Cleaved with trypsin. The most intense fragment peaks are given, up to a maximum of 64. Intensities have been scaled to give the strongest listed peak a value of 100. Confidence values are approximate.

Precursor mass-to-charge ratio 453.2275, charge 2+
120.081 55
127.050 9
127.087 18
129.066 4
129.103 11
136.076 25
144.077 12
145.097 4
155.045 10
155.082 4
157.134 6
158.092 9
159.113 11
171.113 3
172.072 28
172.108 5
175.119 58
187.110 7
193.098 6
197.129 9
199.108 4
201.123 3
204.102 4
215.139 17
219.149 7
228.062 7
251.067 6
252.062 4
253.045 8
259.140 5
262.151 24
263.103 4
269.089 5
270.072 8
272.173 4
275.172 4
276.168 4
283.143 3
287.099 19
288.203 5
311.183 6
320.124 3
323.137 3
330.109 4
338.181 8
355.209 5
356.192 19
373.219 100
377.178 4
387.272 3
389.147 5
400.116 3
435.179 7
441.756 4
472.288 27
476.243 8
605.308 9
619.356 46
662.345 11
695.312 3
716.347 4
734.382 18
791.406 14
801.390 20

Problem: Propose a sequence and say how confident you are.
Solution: NGDFVPTR
Match confidence: 0.99

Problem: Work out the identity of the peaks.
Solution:
y3	373.219
y1	175.119
F immonium	120.081
y5	619.356
b2	172.072
y4	472.288
y3-NH3	356.192
b3	287.099
y6	734.382
y7	791.406
a2	144.077
b2-NH3	155.045
internal-VP	197.129
y1-NH3	158.092
b3-NH3	270.072
b3-H2O	269.089
y3-H2O	355.209
y2-NH3	259.140
internal-PT	199.108
y2	276.168
internal-DF	263.103
internal-PT-CO	171.113
internal-GDF	320.124

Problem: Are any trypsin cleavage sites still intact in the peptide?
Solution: It has none.

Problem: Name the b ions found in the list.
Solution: b2 and b3.